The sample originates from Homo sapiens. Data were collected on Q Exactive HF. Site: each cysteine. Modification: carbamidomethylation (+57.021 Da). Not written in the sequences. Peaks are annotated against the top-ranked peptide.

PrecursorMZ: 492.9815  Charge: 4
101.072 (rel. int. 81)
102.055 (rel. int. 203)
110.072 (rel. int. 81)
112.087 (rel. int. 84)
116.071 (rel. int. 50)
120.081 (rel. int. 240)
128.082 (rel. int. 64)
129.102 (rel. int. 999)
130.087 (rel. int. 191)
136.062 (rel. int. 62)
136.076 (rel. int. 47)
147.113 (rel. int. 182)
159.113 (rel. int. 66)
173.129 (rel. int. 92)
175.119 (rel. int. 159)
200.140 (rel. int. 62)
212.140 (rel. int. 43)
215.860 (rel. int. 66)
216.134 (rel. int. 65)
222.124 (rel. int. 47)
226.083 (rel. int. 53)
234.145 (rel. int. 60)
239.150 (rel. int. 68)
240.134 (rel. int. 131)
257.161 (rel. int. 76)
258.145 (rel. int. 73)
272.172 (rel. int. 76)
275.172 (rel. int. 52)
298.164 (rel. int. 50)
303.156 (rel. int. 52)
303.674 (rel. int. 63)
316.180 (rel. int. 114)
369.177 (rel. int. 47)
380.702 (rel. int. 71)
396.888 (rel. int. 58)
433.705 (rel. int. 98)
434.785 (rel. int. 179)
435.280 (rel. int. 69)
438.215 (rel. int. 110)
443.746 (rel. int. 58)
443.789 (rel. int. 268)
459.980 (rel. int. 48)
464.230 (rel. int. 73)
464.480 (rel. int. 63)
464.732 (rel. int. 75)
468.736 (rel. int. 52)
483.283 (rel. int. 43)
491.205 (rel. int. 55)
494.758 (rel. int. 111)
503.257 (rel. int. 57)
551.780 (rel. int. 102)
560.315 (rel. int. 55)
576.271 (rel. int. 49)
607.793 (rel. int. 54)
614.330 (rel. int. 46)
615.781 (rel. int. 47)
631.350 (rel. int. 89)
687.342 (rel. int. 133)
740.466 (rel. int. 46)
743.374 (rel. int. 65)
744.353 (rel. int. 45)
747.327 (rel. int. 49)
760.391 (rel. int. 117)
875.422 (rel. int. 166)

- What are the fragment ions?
  * 147.113 = y(1)
* 275.172 = y(2)
* 560.315 = y(4)
* 631.350 = y(5)
* 316.180 = y(5)++
* 760.391 = y(6)
* 380.702 = y(6)++
* 875.422 = y(7)
* 438.215 = y(7)++
* 494.758 = y(8)++
* 551.780 = y(9)++
* 257.161 = b(2)
* 491.205 = b(8)++
* 129.102 = y(1)-H2O
* 130.087 = y(1)-NH3
* 258.145 = y(2)-NH3
* 614.330 = y(5)-NH3
* 743.374 = y(6)-NH3
* 607.793 = y(10)-NH3++
* 239.150 = b(2)-H2O
* 240.134 = b(2)-NH3
* 120.081 = b(2)-H2O++
* 101.072 = Q immonium
* 102.055 = E immonium
* 112.087 = R-NH3 immonium

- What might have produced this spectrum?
  KQKGS(ph)EENLDEAREQK
Certainty: 99%
Next best: nothing close

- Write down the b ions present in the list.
  b2 and b8.

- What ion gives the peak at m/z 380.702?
  That's y(6)++ at m/z 380.702, in other words the last 6 residues (EAREQK), charge 2+.